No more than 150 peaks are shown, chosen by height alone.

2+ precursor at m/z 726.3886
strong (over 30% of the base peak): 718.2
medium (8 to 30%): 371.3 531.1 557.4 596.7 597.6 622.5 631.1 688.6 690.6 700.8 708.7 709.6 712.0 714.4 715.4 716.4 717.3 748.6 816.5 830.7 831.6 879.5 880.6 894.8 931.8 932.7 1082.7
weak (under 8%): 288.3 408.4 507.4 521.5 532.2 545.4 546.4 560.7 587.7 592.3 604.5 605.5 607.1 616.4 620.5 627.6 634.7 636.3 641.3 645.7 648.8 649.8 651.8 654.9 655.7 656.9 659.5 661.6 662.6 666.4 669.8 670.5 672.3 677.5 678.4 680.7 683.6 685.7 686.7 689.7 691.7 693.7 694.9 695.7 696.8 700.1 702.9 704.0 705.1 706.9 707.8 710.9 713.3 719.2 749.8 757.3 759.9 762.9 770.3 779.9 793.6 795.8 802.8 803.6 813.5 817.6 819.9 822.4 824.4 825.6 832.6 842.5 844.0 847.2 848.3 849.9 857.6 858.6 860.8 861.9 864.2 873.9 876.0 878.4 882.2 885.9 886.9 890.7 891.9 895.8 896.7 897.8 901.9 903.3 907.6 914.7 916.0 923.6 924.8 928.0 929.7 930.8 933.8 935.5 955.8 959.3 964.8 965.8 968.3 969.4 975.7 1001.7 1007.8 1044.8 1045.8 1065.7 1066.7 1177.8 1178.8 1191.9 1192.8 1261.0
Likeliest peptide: LFFLTNGNGAELR - very strong, 98%
Mods: none
Theoretical neutral mass: 1450.7569 Da
Share of listed intensity explained: 11%
Bond coverage: 7 of 12
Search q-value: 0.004
Order not fixed by the main ion series: L1-F2, N6-G7, G9-E11, L12-R13
Assigned peaks: 288.3 = y2; 408.4 = b3; 521.5 = b4; 545.4 = y5; 546.4 = y5 M+1; 596.7 = y11^2+; 604.5 = b5-H2O; 622.5 = b5; 659.5 = y6; 793.6 = b7; 830.7 = y8; 907.6 = b8; 931.8 = y9; 1044.8 = y10; 1045.8 = y10 M+1

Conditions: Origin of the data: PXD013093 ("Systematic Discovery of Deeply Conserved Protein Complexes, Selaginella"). The sample originates from Selaginella moellendorffii. Experimental condition: run type: fraction series; material: green tissue; extract: native protein extract, size exclusion chromatography; fraction: SEC fraction 06. Enzyme: trypsin. Acquired on Orbitrap Fusion Lumos. The fragment scans are low resolution (about ±0.5 m/z).